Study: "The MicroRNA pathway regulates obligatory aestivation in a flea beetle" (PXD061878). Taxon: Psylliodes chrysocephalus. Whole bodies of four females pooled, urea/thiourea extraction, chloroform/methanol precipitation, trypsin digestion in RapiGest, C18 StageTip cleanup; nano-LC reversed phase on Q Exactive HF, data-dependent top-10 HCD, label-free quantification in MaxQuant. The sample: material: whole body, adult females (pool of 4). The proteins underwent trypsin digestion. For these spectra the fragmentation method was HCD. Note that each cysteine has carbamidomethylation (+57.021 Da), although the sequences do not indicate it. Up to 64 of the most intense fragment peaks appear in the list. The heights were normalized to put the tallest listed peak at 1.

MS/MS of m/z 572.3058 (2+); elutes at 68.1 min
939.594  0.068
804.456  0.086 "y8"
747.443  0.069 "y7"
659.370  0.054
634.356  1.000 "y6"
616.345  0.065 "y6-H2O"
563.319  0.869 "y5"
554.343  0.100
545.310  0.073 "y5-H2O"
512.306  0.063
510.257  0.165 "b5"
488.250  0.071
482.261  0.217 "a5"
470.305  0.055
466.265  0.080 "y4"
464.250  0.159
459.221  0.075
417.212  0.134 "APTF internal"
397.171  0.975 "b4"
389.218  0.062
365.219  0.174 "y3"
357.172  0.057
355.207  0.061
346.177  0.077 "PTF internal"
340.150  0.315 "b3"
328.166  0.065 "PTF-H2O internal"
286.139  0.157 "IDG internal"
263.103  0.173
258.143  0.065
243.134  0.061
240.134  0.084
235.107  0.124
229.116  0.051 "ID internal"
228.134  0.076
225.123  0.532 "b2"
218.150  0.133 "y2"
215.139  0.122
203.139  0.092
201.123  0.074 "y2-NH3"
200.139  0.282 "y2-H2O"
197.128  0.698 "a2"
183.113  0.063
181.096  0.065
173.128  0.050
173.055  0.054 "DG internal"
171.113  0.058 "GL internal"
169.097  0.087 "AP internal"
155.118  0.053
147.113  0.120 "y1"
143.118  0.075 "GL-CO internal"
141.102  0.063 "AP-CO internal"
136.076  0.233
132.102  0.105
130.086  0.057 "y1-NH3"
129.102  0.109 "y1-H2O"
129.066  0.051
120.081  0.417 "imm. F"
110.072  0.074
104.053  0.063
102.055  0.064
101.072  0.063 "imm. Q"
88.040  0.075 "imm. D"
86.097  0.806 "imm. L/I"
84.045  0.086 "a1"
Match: [Gln->pyro-Glu]-QIDGLAPTFAK - very strong, 99%
Chemical formula: C53H82N12O16
Monoisotopic mass: 1142.5972 Da
Mass error: -0.1 ppm
Protein: non-specific serine/threonine protein kinase (PSYICH_LOCUS4557, A0A9P0CR31)
Organism: Psylliodes chrysocephalus
Measured neutral mass: 1142.597 Da
Order not fixed by the main ion series: Q1-I2